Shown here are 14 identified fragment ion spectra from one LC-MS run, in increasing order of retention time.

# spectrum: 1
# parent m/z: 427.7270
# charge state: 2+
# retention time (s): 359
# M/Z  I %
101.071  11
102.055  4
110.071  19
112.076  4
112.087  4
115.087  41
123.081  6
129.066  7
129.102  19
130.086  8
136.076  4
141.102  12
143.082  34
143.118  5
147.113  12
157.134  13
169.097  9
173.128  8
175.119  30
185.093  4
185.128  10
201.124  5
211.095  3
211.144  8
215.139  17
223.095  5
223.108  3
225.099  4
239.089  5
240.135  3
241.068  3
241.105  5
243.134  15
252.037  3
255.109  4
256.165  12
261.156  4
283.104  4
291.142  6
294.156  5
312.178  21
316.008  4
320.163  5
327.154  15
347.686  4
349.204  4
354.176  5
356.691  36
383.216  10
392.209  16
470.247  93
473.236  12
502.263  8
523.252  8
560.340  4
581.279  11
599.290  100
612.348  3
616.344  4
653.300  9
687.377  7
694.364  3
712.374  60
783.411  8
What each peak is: 175.119 [y1 +R]; 312.178 [y2 +H]; 383.216 [y3 +A]; 470.247 [y4 +S]; 599.290 [y5 +E]; 712.374 [y6 +L]; 356.691 [y6(2+)]; 783.411 [y7 +A]; 392.209 [y7(2+)]; 143.082 [b2 +AA]; 256.165 [b3 +L]; 581.279 [y5-18]; 291.142 [y5-18(2+)]; 694.364 [y6-18]; 347.686 [y6-18(2+)]; 115.087 [a2]; 157.134 [AL-28 internal]; 185.128 [AL internal]; 215.139 [LE-28 internal]; 243.134 [LE internal]; 102.055 [immonium E]; 110.071 [immonium H]; 112.087 [immonium R-17]
Top candidate: AALESAHR, confident, 99%

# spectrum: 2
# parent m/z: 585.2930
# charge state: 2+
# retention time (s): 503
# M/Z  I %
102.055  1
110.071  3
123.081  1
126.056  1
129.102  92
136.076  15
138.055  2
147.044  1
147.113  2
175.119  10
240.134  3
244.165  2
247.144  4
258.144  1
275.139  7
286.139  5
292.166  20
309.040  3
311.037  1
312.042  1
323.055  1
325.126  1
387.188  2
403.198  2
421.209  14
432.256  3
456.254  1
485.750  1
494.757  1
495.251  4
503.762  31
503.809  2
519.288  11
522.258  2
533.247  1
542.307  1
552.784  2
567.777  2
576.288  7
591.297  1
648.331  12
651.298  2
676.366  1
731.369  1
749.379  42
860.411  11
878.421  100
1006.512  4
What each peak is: 175.119 [y1 +R]; 432.256 [y4 +SAV]; 519.288 [y5 +S]; 648.331 [y6 +E]; 749.379 [y7 +T]; 878.421 [y8 +E]; 1006.512 [y9 +K]; 503.762 [y9(2+)]; 292.166 [b2 +YK]; 421.209 [b3 +E]; 522.258 [b4 +T]; 651.298 [b5 +E]; 731.369 [y7-18]; 860.411 [y8-18]; 494.757 [y9-18(2+)]; 495.251 [y9-17(2+)]; 275.139 [b2-17]; 403.198 [b3-18]; 576.288 [prec-18(2+)]; 240.134 [KE-18 internal]; 258.144 [KE internal]; 102.055 [immonium E]; 136.076 [immonium Y]
Top candidate: YKETESSAVR, confident, 99%

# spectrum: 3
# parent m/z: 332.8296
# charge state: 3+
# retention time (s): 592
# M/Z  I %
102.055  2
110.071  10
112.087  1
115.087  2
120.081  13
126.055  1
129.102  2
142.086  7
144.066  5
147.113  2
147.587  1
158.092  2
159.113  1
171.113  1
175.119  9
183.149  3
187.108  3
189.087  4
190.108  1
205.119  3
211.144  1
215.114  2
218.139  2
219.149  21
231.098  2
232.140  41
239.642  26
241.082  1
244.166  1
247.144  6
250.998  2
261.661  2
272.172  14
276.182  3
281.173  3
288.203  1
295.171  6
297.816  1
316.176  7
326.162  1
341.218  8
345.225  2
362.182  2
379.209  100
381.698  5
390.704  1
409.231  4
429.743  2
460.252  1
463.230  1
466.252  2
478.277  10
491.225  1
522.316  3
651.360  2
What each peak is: 175.119 [y1 +R]; 272.172 [y2 +P]; 409.231 [y3 +H]; 205.119 [y3(2+)]; 522.316 [y4 +L]; 261.661 [y4(2+)]; 651.360 [y5 +E]; 390.704 [y6(2+) +E]; 158.092 [y1-17]; 381.698 [y6-18(2+)]; 189.087 [a2]; 102.055 [immonium E]; 110.071 [immonium H]; 112.087 [immonium R-17]
Top candidate: DTEELHPR, confident, 99%

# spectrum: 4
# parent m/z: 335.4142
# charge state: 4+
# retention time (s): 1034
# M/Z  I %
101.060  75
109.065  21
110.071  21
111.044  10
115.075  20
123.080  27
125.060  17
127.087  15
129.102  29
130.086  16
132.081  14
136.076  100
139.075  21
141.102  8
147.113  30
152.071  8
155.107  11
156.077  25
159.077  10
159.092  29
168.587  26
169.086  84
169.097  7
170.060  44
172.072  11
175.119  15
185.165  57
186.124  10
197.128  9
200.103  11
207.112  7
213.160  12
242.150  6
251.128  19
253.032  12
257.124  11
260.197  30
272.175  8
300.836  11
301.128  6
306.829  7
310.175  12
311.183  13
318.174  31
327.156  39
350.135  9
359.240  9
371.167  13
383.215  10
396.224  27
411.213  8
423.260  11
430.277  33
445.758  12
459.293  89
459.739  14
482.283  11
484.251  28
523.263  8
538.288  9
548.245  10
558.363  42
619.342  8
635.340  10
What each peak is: 175.119 [y1 +R]; 383.215 [y3 +AH]; 482.283 [y4 +V]; 619.342 [y5 +H]; 310.175 [y5(2+)]; 411.213 [y7(2+) +AM]; 459.739 [y8(2+) +P]; 306.829 [y8(3+)]; 350.135 [b3 +YAD]; 207.112 [a2]; 110.071 [immonium H]; 136.076 [immonium Y]
Top candidate: YADAPAMHVAHR, confident, 99%

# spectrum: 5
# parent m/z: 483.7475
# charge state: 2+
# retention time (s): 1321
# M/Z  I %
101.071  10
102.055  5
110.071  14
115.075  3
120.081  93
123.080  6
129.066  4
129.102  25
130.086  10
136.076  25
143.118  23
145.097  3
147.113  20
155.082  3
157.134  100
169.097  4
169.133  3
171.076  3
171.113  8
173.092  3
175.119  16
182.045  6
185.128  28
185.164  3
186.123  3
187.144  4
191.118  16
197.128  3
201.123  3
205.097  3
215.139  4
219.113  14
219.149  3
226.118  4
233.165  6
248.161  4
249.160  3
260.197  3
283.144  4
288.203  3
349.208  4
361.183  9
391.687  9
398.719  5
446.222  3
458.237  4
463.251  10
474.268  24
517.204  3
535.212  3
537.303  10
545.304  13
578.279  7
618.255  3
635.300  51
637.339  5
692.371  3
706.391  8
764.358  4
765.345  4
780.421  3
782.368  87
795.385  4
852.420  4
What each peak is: 147.113 [y1 +K]; 248.161 [y2 +T]; 349.208 [y3 +T]; 463.251 [y4 +N]; 578.279 [y5 +D]; 635.300 [y6 +G]; 782.368 [y7 +F]; 391.687 [y7(2+)]; 185.128 [b2 +AL]; 129.102 [y1-18]; 130.086 [y1-17]; 446.222 [y4-17]; 764.358 [y7-18]; 765.345 [y7-17]; 157.134 [a2]; 205.097 [FG internal]; 120.081 [immonium F]
Top candidate: ALFGDNTTK, confident, 99%

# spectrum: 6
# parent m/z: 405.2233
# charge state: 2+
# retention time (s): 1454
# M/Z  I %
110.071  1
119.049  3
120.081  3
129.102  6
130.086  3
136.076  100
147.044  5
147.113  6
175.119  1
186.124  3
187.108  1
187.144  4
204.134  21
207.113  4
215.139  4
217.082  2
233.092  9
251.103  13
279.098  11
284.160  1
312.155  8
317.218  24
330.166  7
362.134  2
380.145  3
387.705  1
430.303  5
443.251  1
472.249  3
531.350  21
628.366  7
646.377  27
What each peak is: 147.113 [y1 +K]; 204.134 [y2 +G]; 317.218 [y3 +L]; 430.303 [y4 +I]; 531.350 [y5 +T]; 646.377 [y6 +D]; 279.098 [b2 +YD]; 380.145 [b3 +T]; 129.102 [y1-18]; 130.086 [y1-17]; 186.124 [y2-18]; 187.108 [y2-17]; 628.366 [y6-18]; 362.134 [b3-18]; 251.103 [a2]; 187.144 [TI-28 internal]; 215.139 [TI internal]; 217.082 [DT internal]; 312.155 [DTI-18 internal]; 330.166 [DTI internal]; 443.251 [DTIL internal]; 136.076 [immonium Y]
Top candidate: YDTILGK, confident, 99%

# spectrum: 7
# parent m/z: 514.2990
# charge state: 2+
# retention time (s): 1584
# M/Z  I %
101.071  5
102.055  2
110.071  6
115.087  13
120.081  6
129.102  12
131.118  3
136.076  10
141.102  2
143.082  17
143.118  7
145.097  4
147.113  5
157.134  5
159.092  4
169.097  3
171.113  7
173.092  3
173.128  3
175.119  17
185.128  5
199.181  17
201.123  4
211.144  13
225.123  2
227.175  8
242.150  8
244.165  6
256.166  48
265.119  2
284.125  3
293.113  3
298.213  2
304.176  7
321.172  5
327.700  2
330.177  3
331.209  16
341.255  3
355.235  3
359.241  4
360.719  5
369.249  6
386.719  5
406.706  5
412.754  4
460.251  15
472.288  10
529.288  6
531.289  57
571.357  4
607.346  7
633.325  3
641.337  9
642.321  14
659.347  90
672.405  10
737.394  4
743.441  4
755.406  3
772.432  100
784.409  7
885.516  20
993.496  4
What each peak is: 175.119 [y1 +R]; 331.209 [y3 +GV]; 460.251 [y4 +E]; 531.289 [y5 +A]; 659.347 [y6 +Q]; 330.177 [y6(2+)]; 772.432 [y7 +L]; 386.719 [y7(2+)]; 885.516 [y8 +I]; 143.082 [b2 +AA]; 256.166 [b3 +I]; 369.249 [b4 +L]; 641.337 [y6-18]; 642.321 [y6-17]; 321.172 [y6-18(2+)]; 755.406 [y7-17]; 115.087 [a2]; 341.255 [a4]; 157.134 [AI-28 internal]; 185.128 [AI internal]; 199.181 [IL-28 internal]; 227.175 [IL internal]; 242.150 [LQ internal]; 298.213 [AIL internal]; 355.235 [ILQ internal]; 101.071 [immonium Q]; 102.055 [immonium E]
Top candidate: AAILQAEGVR, confident, 99%

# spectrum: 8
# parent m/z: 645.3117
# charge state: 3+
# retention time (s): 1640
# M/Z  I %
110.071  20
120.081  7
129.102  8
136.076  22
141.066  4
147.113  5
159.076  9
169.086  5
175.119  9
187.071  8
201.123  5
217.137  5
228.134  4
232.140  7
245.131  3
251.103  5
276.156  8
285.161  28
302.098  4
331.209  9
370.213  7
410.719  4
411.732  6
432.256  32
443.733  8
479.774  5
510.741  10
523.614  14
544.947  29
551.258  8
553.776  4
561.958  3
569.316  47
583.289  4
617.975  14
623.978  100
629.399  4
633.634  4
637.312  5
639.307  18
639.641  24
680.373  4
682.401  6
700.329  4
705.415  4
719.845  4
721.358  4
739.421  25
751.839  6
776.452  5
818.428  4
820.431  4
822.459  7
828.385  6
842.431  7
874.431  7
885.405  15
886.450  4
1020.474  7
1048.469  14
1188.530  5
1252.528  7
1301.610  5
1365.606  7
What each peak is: 175.119 [y1 +R]; 232.140 [y2 +G]; 331.209 [y3 +V]; 432.256 [y4 +T]; 569.316 [y5 +H]; 285.161 [y5(2+)]; 682.401 [y6 +L]; 739.421 [y7 +G]; 370.213 [y7(2+)]; 886.450 [y8 +M[+15.9949]]; 443.733 [y8(2+)]; 553.776 [y10(2+) +GY]; 544.947 [y14(3+)]; 874.431 [y15(2+) +D]; 583.289 [y15(3+)]; 187.071 [b2 +GE]; 302.098 [b3 +D]; 700.329 [b6 +LRE]; 828.385 [b7 +Q]; 885.405 [b8 +G]; 1048.469 [b9 +Y]; 1252.528 [b11 +M[+15.9949]G]; 1365.606 [b12 +L]; 751.839 [b13(2+) +H]; 276.156 [y5-18(2+)]; 822.459 [y8-64]; 411.732 [y8-64(2+)]; 842.431 [y15-64(2+)]; 1188.530 [b11-64]; 1301.610 [b12-64]; 159.076 [a2]; 1020.474 [a9]; 623.978 [prec-64(3+)]; 639.307 [prec-18(3+)]; 639.641 [prec-17(3+)]; 201.123 [TV internal]; 110.071 [immonium H]; 136.076 [immonium Y]
Top candidate: GEDLREQGYM[+15.9949]GLHTVGR, confident, 99%

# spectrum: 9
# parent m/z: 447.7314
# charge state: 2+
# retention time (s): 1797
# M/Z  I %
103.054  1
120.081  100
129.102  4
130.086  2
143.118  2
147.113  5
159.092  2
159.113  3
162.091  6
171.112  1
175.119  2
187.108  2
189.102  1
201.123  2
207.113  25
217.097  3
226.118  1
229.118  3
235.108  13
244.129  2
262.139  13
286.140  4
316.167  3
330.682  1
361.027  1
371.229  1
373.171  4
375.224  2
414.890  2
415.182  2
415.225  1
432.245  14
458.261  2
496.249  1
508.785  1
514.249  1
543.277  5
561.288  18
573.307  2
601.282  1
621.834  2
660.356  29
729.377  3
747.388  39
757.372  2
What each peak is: 147.113 [y1 +K]; 262.139 [y2 +D]; 375.224 [y3 +I]; 432.245 [y4 +G]; 561.288 [y5 +E]; 660.356 [y6 +V]; 330.682 [y6(2+)]; 747.388 [y7 +S]; 235.108 [b2 +FS]; 129.102 [y1-18]; 130.086 [y1-17]; 244.129 [y2-18]; 543.277 [y5-18]; 729.377 [y7-18]; 217.097 [b2-18]; 316.167 [b3-18]; 207.113 [a2]; 143.118 [GI-28 internal]; 159.113 [SV-28 internal]; 171.112 [GI internal]; 187.108 [SV internal]; 201.123 [VE-28 internal]; 229.118 [VE internal]; 286.140 [VEG internal]; 373.171 [SVEG internal]; 415.182 [EGID internal]; 120.081 [immonium F]
Top candidate: FSVEGIDK, confident, 99%

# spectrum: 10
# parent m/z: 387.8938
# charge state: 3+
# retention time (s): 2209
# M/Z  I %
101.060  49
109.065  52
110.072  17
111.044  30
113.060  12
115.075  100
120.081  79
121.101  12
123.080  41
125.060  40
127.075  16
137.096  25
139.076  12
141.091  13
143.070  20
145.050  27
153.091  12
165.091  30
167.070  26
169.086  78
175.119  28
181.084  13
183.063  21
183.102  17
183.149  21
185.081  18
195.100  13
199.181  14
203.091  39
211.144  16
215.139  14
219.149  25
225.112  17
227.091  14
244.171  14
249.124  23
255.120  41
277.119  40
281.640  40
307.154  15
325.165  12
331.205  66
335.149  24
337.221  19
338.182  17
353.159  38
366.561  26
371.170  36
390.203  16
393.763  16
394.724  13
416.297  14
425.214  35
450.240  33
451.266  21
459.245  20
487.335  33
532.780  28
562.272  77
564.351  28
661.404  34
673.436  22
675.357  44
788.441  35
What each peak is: 175.119 [y1 +R]; 416.297 [y3 +LK]; 487.335 [y4 +A]; 244.171 [y4(2+)]; 673.436 [y6 +SV]; 337.221 [y6(2+)]; 393.763 [y7(2+) +I]; 366.561 [prec-64(3+)]
Top candidate: M[+15.9949]DIISVALKR, fairly confident, 90%
Apparently also in the isolation window: VFELIHSYR [z=3] - 338.182 [y2]; 425.214 [y3]; 562.272 [y4]; 675.357 [y5]; 788.441 [y6]

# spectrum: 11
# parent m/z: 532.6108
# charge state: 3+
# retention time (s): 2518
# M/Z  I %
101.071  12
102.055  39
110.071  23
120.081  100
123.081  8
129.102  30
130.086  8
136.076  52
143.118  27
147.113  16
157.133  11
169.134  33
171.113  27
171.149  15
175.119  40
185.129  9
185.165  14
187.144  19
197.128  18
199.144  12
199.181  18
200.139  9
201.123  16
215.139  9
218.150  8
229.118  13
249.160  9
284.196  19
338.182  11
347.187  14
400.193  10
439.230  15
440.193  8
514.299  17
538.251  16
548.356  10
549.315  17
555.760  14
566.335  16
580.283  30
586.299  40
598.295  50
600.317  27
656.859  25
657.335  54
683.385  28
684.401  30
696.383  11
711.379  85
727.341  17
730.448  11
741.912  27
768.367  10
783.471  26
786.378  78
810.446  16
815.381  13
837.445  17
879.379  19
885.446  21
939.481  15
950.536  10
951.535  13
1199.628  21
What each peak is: 175.119 [y1 +R]; 338.182 [y2 +Y]; 439.230 [y3 +T]; 586.299 [y4 +F]; 657.335 [y5 +A]; 786.378 [y6 +E]; 885.446 [y7 +V]; 400.193 [b4]; 598.295 [b6 +PT]; 711.379 [b7 +L]; 810.446 [b8 +V]; 939.481 [b9 +E]; 768.367 [y6-18]; 580.283 [b6-18]; 347.187 [b7-18(2+)]; 683.385 [a7]; 187.144 [TL-28 internal]; 197.128 [TL-18 internal]; 201.123 [VE-28 internal]; 215.139 [TL internal]; 229.118 [VE internal]; 102.055 [immonium E]; 120.081 [immonium F]; 136.076 [immonium Y]
Top candidate: RGEGPTLVEAFTYR, confident, 99%

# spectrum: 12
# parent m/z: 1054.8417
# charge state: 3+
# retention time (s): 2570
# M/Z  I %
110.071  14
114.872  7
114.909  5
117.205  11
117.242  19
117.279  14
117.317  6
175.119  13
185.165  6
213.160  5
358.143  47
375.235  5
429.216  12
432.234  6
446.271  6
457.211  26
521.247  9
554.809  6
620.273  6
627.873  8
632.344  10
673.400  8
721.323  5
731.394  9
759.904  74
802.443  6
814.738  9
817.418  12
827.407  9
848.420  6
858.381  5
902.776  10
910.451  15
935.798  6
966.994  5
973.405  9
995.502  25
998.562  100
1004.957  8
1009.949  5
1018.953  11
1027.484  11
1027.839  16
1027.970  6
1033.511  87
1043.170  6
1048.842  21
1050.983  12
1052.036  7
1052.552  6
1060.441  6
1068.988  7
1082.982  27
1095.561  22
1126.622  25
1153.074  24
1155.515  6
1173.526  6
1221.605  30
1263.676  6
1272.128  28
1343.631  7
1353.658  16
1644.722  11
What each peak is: 175.119 [y1 +R]; 375.235 [y3 +SL]; 446.271 [y4 +A]; 673.400 [y6 +QV]; 802.443 [y7 +E]; 998.562 [y9 +PV]; 1126.622 [y10 +Q]; 1263.676 [y11 +H]; 632.344 [y11(2+)]; 731.394 [y13(2+) +PT]; 759.904 [y14(2+) +G]; 817.418 [y15(2+) +D]; 910.451 [y17(2+) +GE]; 966.994 [y18(2+) +L]; 995.502 [y19(2+) +G]; 1052.036 [y20(2+) +I]; 1095.561 [y21(2+) +S]; 1153.074 [y22(2+) +D]; 1221.605 [y23(2+) +H]; 1272.128 [y24(2+) +T]; 1353.658 [y25(2+) +Y]; 935.798 [y26(3+) +V]; 358.143 [b3 +[-17.0265]-QVM[+15.9949]]; 457.211 [b4 +V]; 620.273 [b5 +Y]; 721.323 [b6 +T]; 858.381 [b7 +H]; 973.405 [b8 +D]; 1060.441 [b9 +S]; 1173.526 [b10 +I]; 1343.631 [b12 +GL]; 1644.722 [b15 +GED]; 1018.953 [b19(2+)]; 1082.982 [b20(2+) +Q]; 554.809 [y10-18(2+)]; 1155.515 [b10-18]; 1009.949 [b19-18(2+)]; 429.216 [a4]; 1033.511 [prec-64(3+)]; 1048.842 [prec-18(3+)]; 110.071 [immonium H]
Top candidate: [-17.0265]-QVM[+15.9949]VYTHDSIGLGEDGPTHQPVEQVASLR, confident, 99%

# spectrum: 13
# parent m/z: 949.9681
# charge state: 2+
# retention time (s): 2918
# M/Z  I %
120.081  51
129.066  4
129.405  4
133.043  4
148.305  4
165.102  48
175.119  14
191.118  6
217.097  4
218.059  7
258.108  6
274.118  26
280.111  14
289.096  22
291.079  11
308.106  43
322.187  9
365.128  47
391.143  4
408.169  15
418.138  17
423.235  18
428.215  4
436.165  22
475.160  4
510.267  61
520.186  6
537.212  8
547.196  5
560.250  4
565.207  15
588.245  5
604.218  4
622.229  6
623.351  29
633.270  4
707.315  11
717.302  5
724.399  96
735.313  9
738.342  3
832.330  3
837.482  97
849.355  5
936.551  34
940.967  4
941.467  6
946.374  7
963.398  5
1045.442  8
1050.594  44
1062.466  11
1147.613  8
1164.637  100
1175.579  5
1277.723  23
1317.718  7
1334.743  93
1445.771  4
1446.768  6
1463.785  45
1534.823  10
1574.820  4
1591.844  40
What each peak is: 175.119 [y1 +R]; 322.187 [y2 +F]; 423.235 [y3 +T]; 510.267 [y4 +S]; 623.351 [y5 +L]; 724.399 [y6 +T]; 837.482 [y7 +I]; 936.551 [y8 +V]; 1050.594 [y9 +N]; 1164.637 [y10 +N]; 1277.723 [y11 +L]; 1334.743 [y12 +G]; 1463.785 [y13 +E]; 1534.823 [y14 +A]; 1591.844 [y15 +G]; 308.106 [b2 +FC[+57.0215]]; 365.128 [b3 +G]; 436.165 [b4 +A]; 565.207 [b5 +E]; 622.229 [b6 +G]; 735.313 [b7 +L]; 849.355 [b8 +N]; 963.398 [b9 +N]; 1062.466 [b10 +V]; 1147.613 [y10-17]; 1317.718 [y12-17]; 1445.771 [y13-18]; 1446.768 [y13-17]; 1574.820 [y15-17]; 547.196 [b5-18]; 604.218 [b6-18]; 717.302 [b7-18]; 832.330 [b8-17]; 946.374 [b9-17]; 1045.442 [b10-17]; 280.111 [a2]; 408.169 [a4]; 537.212 [a5]; 707.315 [a7]; 940.967 [prec-18(2+)]; 941.467 [prec-17(2+)]; 129.066 [GA internal]; 218.059 [C[+57.0215]G internal]; 258.108 [GAE internal]; 289.096 [C[+57.0215]GA internal]; 418.138 [C[+57.0215]GAE internal]; 120.081 [immonium F]; 133.043 [immonium C(cam)]
Top candidate: FC[+57.0215]GAEGLNNVITLSTFR, fairly confident, 90%

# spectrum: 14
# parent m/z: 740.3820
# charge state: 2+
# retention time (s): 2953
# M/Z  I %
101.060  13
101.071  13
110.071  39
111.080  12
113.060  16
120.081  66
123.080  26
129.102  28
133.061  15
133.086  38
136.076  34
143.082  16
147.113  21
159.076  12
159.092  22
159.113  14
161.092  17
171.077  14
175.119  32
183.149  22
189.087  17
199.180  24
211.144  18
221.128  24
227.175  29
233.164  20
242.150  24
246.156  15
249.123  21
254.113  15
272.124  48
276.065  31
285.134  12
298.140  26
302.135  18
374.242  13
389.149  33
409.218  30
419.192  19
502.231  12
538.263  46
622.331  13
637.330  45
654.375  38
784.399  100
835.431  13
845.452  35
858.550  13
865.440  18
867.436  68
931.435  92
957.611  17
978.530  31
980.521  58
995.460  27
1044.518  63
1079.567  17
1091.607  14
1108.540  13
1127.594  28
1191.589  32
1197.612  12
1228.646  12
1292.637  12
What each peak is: 147.113 [y1 +K]; 865.440 [y7]; 978.530 [y8 +I]; 1091.607 [y9 +L]; 276.065 [b2 +DC[+57.0215]]; 389.149 [b3 +L]; 502.231 [b4 +L]; 129.102 [y1-18]; 101.071 [immonium Q]; 120.081 [immonium F]
Top candidate: DC[+57.0215]LLIQLSQFDK, fairly confident, 90%

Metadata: The sample was digested using trypsin. Precursors were fragmented using HCD; instrument: Orbitrap Exploris 480.